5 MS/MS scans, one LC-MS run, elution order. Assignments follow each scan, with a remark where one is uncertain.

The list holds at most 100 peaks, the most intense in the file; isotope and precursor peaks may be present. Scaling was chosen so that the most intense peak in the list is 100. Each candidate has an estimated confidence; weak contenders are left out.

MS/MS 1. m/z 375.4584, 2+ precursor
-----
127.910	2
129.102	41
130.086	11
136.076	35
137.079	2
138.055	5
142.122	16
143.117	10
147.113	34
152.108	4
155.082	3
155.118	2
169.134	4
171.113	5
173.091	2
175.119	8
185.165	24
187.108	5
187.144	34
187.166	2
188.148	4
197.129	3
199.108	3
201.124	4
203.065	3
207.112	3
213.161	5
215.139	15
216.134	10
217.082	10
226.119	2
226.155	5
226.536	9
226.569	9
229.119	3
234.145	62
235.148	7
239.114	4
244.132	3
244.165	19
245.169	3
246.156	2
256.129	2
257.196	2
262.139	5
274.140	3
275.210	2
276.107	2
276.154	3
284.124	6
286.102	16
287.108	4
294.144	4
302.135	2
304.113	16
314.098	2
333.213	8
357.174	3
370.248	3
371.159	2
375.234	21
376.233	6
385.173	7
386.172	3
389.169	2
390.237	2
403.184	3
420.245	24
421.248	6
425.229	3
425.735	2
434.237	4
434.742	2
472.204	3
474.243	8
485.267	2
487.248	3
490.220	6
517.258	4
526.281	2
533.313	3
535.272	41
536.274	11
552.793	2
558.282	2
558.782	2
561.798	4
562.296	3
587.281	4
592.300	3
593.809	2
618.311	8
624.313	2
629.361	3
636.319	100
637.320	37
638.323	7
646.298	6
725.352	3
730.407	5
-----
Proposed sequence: unidentified

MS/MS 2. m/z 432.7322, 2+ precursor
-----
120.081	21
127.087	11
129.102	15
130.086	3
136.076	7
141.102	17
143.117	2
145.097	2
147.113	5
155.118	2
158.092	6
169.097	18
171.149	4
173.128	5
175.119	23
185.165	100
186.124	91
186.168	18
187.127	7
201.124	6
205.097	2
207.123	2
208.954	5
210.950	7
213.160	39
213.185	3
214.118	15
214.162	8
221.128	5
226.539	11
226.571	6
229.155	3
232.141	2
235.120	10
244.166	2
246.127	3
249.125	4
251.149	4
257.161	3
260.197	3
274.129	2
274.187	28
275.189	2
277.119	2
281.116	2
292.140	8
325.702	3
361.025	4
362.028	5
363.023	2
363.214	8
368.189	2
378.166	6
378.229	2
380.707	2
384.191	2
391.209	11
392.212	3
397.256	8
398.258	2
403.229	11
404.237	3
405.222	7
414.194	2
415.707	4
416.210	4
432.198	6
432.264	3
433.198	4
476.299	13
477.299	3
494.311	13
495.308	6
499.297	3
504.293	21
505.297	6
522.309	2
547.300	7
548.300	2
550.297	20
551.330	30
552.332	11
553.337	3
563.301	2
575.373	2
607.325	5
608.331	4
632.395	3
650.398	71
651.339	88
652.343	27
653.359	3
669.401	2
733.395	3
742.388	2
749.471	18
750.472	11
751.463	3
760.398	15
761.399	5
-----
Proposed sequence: NVTFEVR (confidence 0.75)
Assigned peaks:
120.081  Imm-F
158.092  y1-NH3
175.119  y1
186.124  a2
187.127  a2 iso1
214.118  b2
257.161  y2-NH3
274.187  y2
275.189  y2 iso1
378.166  int(TFE)
403.229  y3
550.297  y4
651.339  y5
652.343  y5 iso1

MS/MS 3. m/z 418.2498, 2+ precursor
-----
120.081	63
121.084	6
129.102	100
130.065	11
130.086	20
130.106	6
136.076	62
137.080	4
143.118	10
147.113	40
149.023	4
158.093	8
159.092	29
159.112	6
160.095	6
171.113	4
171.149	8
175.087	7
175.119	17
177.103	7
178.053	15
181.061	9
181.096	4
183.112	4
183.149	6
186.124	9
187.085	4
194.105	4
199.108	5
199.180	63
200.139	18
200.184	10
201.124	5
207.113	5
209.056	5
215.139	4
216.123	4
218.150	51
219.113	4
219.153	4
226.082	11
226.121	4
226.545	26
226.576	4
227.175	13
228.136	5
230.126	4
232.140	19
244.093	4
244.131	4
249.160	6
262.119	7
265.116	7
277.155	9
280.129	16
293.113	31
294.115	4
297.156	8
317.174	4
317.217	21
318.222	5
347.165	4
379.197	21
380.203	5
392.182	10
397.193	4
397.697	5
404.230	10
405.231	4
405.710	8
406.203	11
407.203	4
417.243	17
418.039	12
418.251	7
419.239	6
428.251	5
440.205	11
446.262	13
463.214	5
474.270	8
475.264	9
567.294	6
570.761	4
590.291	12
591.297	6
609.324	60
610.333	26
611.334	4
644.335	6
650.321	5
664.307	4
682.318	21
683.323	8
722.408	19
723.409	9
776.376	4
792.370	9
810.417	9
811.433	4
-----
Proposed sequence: LLYEVAK (confidence 0.95)
Precursor error: -0.1 ppm | Source protein: DNA polymerase III PolC-type (polC, H9UEM6) | Protein positions: 678-684 | Species: Fervidobacterium pennivorans
Assigned peaks:
129.102  y1-H2O
130.086  y1-NH3
130.106  y1-H2O iso1
136.076  Imm-Y
137.080  Imm-Y iso1
147.113  y1
199.180  a2
200.139  y2-H2O
200.184  a2 iso1
201.124  y2-NH3
218.150  y2
219.153  y2 iso1
227.175  b2
317.217  y3
318.222  y3 iso1
392.182  int(YEV)
418.251  precursor++
428.251  y4-H2O
446.262  y4
609.324  y5
610.333  y5 iso1
611.334  y5 iso2
722.408  y6
723.409  y6 iso1

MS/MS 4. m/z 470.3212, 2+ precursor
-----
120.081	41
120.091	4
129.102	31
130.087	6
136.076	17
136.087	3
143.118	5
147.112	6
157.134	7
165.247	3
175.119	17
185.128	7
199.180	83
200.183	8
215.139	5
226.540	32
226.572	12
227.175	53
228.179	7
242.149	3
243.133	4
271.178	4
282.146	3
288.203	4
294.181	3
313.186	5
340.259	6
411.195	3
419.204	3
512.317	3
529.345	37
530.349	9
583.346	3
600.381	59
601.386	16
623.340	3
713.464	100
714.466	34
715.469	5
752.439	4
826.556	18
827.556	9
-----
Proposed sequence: ILLAGALLR (confidence 0.95)
Precursor error: +0.2 ppm | Source protein: ABC-type multidrug transport system, ATPase and permease component (Ferpe_1073, H9UCD6) | Protein positions: 473-481 | Species: Fervidobacterium pennivorans
Assigned peaks:
157.134  int(LA-CO)
175.119  y1
185.128  int(LA)
199.180  a2
200.183  a2 iso1
227.175  b2
228.179  b2 iso1
242.149  int(LAG)
271.178  y2-NH3
288.203  y2
313.186  int(LAGA)
340.259  b3
512.317  y5-NH3
529.345  y5
530.349  y5 iso1
600.381  y6
601.386  y6 iso1
713.464  y7
714.466  y7 iso1
715.469  y7 iso2
826.556  y8
827.556  y8 iso1

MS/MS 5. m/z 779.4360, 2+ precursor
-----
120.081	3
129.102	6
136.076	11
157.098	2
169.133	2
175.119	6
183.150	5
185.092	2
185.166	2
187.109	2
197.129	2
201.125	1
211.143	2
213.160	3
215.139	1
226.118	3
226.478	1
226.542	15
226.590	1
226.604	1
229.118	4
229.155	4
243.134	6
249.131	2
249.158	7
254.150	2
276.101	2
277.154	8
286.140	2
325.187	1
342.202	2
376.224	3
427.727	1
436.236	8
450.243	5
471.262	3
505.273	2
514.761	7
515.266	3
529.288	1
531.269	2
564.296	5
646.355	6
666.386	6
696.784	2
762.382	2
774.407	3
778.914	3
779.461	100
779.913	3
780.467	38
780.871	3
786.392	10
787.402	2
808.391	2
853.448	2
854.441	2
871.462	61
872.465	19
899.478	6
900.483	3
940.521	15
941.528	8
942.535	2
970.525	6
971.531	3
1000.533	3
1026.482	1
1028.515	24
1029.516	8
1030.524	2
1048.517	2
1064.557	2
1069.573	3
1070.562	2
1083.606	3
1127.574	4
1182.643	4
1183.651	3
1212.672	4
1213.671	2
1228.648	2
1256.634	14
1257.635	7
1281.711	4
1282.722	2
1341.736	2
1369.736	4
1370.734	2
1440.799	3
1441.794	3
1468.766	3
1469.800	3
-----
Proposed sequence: YIVLEPVQEVVNR (confidence 0.65)
Assigned peaks:
136.076  Imm-Y
175.119  y1
249.158  a2
277.154  b2
376.224  b3
940.521  y8
941.528  y8 iso1
942.535  y8 iso2
1069.573  y9
1182.643  y10
1183.651  y10 iso1
1281.711  y11
1282.722  y11 iso1

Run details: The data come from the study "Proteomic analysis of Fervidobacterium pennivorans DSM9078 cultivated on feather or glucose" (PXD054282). Organism(s): Fervidobacterium pennivorans DSM 9078. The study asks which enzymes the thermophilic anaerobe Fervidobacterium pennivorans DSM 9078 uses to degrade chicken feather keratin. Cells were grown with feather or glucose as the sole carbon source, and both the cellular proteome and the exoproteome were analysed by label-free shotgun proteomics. Experimental condition: strain: DSM 9078; genome: CP003260. The protease here was trypsin. Spectra were acquired on Orbitrap Exploris 480.